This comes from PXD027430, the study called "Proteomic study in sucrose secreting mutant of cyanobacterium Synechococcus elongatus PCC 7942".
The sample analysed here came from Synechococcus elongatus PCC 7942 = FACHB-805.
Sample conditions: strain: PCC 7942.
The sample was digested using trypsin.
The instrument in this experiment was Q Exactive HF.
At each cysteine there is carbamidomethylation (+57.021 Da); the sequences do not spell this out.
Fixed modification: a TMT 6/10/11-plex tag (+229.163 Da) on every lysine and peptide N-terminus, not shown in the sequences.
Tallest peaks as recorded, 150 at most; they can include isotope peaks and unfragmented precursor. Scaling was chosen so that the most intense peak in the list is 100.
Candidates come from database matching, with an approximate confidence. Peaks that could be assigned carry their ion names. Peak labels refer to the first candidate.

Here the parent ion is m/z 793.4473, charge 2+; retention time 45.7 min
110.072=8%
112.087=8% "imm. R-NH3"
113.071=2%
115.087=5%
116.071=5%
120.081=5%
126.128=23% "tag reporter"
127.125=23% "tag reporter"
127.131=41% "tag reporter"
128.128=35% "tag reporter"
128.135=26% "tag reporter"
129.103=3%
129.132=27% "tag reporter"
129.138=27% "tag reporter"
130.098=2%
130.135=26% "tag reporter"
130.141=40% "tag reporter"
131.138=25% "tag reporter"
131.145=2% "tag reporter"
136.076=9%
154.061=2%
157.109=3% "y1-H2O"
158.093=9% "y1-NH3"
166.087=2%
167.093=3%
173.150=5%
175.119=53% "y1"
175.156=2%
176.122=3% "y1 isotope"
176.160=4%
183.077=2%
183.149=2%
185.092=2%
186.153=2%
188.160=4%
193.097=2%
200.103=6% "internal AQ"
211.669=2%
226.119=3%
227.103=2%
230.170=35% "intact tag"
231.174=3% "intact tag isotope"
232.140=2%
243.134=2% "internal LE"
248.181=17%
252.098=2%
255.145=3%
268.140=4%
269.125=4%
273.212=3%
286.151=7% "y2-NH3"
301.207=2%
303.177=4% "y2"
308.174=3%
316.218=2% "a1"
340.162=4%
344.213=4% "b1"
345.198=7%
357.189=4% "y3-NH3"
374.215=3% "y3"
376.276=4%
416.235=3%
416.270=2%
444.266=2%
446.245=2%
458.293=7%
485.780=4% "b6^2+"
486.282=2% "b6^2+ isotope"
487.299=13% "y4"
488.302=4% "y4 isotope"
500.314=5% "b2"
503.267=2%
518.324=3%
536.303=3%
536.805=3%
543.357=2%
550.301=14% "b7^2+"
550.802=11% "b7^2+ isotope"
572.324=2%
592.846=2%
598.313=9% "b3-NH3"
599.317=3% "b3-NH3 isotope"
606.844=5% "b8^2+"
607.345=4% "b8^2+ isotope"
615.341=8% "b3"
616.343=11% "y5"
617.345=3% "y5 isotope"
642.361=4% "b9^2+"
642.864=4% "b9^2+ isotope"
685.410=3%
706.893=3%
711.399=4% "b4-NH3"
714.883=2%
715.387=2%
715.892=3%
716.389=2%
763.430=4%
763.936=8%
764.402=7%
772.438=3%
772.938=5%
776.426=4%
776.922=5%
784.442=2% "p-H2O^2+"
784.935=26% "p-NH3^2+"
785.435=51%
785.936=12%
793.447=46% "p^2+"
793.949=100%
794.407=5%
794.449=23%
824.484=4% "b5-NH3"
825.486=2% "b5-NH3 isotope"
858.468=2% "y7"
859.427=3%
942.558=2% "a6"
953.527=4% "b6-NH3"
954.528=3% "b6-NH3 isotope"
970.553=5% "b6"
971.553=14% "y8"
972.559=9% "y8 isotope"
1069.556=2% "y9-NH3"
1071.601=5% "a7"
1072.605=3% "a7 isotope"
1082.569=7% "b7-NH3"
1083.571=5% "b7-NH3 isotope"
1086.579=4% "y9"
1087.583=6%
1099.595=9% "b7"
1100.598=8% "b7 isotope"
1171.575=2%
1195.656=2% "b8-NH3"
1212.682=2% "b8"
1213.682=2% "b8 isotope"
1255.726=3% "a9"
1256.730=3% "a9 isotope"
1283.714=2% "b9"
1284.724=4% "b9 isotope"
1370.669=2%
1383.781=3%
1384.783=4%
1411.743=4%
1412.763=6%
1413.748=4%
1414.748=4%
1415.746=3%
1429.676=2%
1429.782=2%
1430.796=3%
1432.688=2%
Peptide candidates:
* NRDLLEEIAQR, 99%
Modified residues: only the fixed ones
Matched intensity: 61%
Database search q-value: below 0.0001
Observed mass: 1584.880 Da
Residues whose order the peaks leave open: L5-E6